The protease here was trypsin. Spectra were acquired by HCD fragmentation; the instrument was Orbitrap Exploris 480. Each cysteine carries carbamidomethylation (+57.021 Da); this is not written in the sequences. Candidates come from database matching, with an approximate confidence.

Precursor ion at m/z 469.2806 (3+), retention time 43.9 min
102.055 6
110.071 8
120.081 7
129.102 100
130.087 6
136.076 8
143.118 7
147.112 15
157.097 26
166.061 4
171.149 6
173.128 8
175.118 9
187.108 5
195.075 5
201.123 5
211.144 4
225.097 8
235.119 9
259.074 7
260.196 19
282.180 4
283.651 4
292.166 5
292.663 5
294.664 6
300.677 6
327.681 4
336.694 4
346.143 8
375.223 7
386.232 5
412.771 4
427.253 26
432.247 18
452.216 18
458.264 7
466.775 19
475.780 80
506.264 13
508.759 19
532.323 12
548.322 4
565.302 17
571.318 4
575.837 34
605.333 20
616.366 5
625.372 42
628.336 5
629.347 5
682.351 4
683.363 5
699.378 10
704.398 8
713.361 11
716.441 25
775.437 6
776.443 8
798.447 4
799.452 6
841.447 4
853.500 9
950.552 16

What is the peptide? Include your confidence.
GVVSLPHGTGKVVR, 0.99

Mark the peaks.
110.071 (imm H); 129.102 (a2); 157.097 (b2); 173.128 (internal SL-CO); 175.118 (y1); 187.108 (internal VS); 201.123 (internal SL); 211.144 (internal LP); 235.119 (internal PH); 336.694 (b7-H2O(2+)); 427.253 (y8(2+)); 466.775 (y9-H2O(2+)); 475.780 (y9(2+)); 532.323 (y10(2+)); 575.837 (y11(2+)); 616.366 (b13(2+)); 625.372 (y12(2+)); 716.441 (y7); 853.500 (y8); 950.552 (y9)
Probable co-eluting peptide: KKENGAAVVMDLK/3 at m/z 468.26, with 147.112 (y1); 260.196 (y2); 375.223 (y3); 506.264 (y4); 605.333 (y5); 699.378 (b7); 704.398 (y6); 775.437 (y7); 798.447 (b8)